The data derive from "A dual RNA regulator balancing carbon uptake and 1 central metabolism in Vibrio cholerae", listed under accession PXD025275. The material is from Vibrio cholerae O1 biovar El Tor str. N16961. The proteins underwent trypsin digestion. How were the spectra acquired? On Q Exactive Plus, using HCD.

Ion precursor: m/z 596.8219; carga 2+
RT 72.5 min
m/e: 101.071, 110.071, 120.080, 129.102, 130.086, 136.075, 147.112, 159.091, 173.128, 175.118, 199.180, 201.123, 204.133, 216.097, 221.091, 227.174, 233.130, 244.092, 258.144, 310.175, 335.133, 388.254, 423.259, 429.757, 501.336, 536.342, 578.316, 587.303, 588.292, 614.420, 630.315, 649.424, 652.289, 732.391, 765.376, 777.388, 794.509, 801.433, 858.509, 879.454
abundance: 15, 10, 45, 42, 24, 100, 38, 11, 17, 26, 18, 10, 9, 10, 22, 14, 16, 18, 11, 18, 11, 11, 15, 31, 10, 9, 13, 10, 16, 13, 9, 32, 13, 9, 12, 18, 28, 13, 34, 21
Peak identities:
mz,ion
101.071,immonium Q
129.102,y1-H2O
130.086,y1-NH3
136.075,immonium Y
147.112,y1
221.091,b2
335.133,b3
388.254,y3
429.757,y7^2
501.336,y4
614.420,y5
794.509,y7-CH4SO
858.509,y7
Proposed peptide: YGNPM(+15.99)LIQLK
Certainty: high
Other possibilities: none in contention
Modified residues: oxidation on M5; Mass error: -2.5 ppm; Matched intensity: 47%; Backbone bonds with an ion: 6 of 9; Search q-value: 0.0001; Taxon: Vibrio cholerae